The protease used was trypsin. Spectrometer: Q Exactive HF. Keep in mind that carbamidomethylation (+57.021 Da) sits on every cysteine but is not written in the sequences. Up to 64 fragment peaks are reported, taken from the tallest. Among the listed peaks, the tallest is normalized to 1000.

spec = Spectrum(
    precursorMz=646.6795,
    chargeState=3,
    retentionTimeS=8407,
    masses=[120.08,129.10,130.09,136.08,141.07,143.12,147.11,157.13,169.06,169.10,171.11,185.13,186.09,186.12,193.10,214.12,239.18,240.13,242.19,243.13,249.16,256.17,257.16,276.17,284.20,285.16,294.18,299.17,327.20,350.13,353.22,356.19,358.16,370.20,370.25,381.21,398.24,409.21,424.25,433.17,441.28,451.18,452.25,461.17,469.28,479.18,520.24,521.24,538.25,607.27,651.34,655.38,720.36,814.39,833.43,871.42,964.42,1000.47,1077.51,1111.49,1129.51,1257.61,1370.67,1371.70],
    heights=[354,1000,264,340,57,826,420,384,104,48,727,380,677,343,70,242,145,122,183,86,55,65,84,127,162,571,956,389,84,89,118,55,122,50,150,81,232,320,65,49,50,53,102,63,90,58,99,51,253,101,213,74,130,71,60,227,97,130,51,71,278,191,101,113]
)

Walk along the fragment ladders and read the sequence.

The neutral mass calculated from the precursor m/z 646.6795 and charge 3+ is 1937.017 Da.

We read the y series from the C-terminus, starting from water plus a proton (19.018):
y1 147.11: +128.09 = K
y2 294.18: +147.07 = F
y3 409.21: +115.03 = D
y4 538.25: +129.04 = E
y5 651.34: +113.09 = L/I
y6 814.39: +163.05 = Y
y7 871.42: +57.03 = G
y8 1000.47: +129.05 = E
y9 1129.51: +129.04 = E
y10 1257.61: +128.10 = K
y11 1370.67: +113.06 = L/I
Delta mass, final y ion to intact peptide (MH+): 567.35 = an open gap

b-ion ladder, read starting at the N-terminus, from a single proton (1.007):
b2 171.11: +170.10 = possibly A + V, or G + L/I (order not shown)
b3 284.20: +113.09 = L/I
b5 469.28: +185.08 = possibly A + N, or G + Q (order not shown)

The complement of y 1370.67 lies 99.08 from b 469.28: V

From these steps alone: <gap 170.10>L<gap 185.08>VLKEEGYLEDFK. L = Leu or Ile.

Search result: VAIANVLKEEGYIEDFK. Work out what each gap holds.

- VA: calculated 170.106, observed 170.10
- AN: calculated 185.080, observed 185.08
The whole peptide comes to 1937.015 Da, against 1937.017 measured.

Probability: 0.98
Ion assignments: 120.08 = Imm-F | 129.10 = y1-H2O | 130.09 = y1-NH3 | 136.08 = Imm-Y | 143.12 = a2 | 147.11 = y1 | 157.13 = int AI-CO | 171.11 = b2 | 185.13 = int AI | 186.09 = int AN | 186.12 = int NV-CO | 214.12 = int NV | 242.19 = int LK | 243.13 = int IE | 256.17 = int AIA | 276.17 = y2-H2O | 284.20 = b3 | 285.16 = int ANV | 294.18 = y2 | 299.17 = int IAN | 327.20 = int NVL | 350.13 = int EGY | 358.16 = int IED | 398.24 = int IANV | 409.21 = y3 | 441.28 = a5 | 452.25 = b5-NH3 | 469.28 = b5 | 479.18 = int EEGY | 520.24 = y4-H2O | 538.25 = y4 | 651.34 = y5 | 814.39 = y6 | 871.42 = y7 | 1000.47 = y8 | 1111.49 = y9-H2O | 1129.51 = y9 | 1257.61 = y10 | 1370.67 = y11